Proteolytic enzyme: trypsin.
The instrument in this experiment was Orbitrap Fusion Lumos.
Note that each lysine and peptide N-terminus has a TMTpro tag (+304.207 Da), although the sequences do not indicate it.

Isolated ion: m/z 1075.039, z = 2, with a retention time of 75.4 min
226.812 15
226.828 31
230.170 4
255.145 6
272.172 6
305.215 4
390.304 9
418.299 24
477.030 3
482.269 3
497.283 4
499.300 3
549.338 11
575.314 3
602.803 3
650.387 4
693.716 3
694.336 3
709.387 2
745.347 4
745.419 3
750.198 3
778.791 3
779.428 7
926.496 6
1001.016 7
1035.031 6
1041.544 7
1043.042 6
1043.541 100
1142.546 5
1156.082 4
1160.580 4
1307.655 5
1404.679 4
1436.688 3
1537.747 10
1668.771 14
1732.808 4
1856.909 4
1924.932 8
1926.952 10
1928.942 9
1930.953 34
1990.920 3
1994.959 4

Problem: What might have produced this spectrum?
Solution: LMTEFNYNSVM[Oxidation]QVPR (near certain)

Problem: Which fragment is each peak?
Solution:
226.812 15 unassigned
226.828 31 unassigned
230.170 4 unassigned
255.145 6 y2-NH3
272.172 6 y2
305.215 4 intact tag
390.304 9 a1
418.299 24 b1
477.030 3 unassigned
482.269 3 y4-NH3
497.283 4 unassigned
499.300 3 y4
549.338 11 b2
575.314 3 unassigned
602.803 3 unassigned
650.387 4 b3
693.716 3 unassigned
694.336 3 unassigned
709.387 2 unassigned
745.347 4 unassigned
745.419 3 unassigned
750.198 3 unassigned
778.791 3 unassigned
779.428 7 b4
926.496 6 b5
1001.016 7 unassigned
1035.031 6 unassigned
1041.544 7 unassigned
1043.042 6 prec-CH4SO^2
1043.541 100 unassigned
1142.546 5 unassigned
1156.082 4 unassigned
1160.580 4 unassigned
1307.655 5 unassigned
1404.679 4 b9
1436.688 3 unassigned
1537.747 10 unassigned
1668.771 14 unassigned
1732.808 4 unassigned
1856.909 4 unassigned
1924.932 8 unassigned
1926.952 10 unassigned
1928.942 9 unassigned
1930.953 34 unassigned
1990.920 3 unassigned
1994.959 4 unassigned

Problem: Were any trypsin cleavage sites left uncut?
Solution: There are none.